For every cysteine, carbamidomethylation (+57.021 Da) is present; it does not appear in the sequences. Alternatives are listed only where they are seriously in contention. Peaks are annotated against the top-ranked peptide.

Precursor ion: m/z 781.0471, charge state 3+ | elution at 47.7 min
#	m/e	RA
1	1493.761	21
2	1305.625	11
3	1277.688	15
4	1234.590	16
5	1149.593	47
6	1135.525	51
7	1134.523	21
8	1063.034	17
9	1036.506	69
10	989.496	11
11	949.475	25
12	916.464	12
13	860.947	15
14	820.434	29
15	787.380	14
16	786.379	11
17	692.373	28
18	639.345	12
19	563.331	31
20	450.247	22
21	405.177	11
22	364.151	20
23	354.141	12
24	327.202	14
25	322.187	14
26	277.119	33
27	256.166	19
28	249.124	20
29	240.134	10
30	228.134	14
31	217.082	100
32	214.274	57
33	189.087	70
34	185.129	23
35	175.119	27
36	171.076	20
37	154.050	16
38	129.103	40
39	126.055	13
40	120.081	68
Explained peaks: 120.081 immonium F; 175.119 y(1); 189.087 a(2); 217.082 b(2); 228.134 internal-NL; 249.124 internal-EF-CO; 277.119 internal-EF; 322.187 y(2); 364.151 b(3); 405.177 internal-FEQ; 450.247 y(3); 563.331 y(4); 639.345 y(10)++; 692.373 y(5); 820.434 y(6); 860.947 y(14)++; 916.464 y(15)-NH3++; 949.475 y(7); 989.496 y(16)++; 1036.506 y(8); 1063.034 y(17)++; 1149.593 y(9); 1277.688 y(10); 1305.625 b(11); 1493.761 y(12)
Suggested sequence: SEFEQNLSEKLSEQELQFR, probability 99%
Modified residues: none
Explained intensity: 69%
Bond coverage: 14 of 18
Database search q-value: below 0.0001
From protein: MICOS complex subunit MIC60 (IMMT, Q16891)
Observed mass: 2340.119 Da
Order not fixed by the main ion series: S1-E2, E4-Q5, N6-L7, S8-E9
Probably mixed in: LAAAVSNFGYDLYR [z=2] - 185.129 b(2); 256.166 b(3); 327.202 b(4); 786.379 y(6); 1134.523 y(9)

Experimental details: Experimental condition: material: SDS-PAGE gel band of immunoprecipitate; treatment: immunoprecipitation with monoclonal antibody; extract: antibody pull-down, in-gel digest. The protease here was trypsin. Precursor fragmentation: HCD.